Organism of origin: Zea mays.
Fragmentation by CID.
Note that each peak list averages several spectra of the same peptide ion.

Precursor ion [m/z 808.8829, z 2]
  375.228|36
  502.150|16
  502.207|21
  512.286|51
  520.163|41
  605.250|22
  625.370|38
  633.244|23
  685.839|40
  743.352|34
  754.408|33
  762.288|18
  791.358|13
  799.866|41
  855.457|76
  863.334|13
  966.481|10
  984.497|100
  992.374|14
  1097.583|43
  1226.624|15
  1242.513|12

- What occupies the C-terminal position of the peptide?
  R, that is, arginine.

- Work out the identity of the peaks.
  {"375.228": "y3", "502.150": "b5-H2O", "512.286": "y4", "520.163": "b5", "605.250": "a6", "625.370": "y5", "633.244": "b6", "685.839": "y12^2", "743.352": "y13^2", "754.408": "y6", "762.288": "b7", "799.866": "parent-H2O^2", "855.457": "y7", "863.334": "b8", "966.481": "y8-H2O", "984.497": "y8", "992.374": "b9", "1097.583": "y9", "1226.624": "y10", "1242.513": "b11"}

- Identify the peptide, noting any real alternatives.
  MN[+0.9840]GSEIETEIHSLR
Probability correct: 0.99
Next best: nothing close

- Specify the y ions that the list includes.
  y3, y4, y5, y6, y7, y8, y9, y10, y12 and y13.

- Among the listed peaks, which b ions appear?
  b5, b6, b7, b8, b9 and b11.

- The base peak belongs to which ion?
  The peak at m/z 984.497 is y8: the last 8 residues (ETEIHSLR), charge 1+.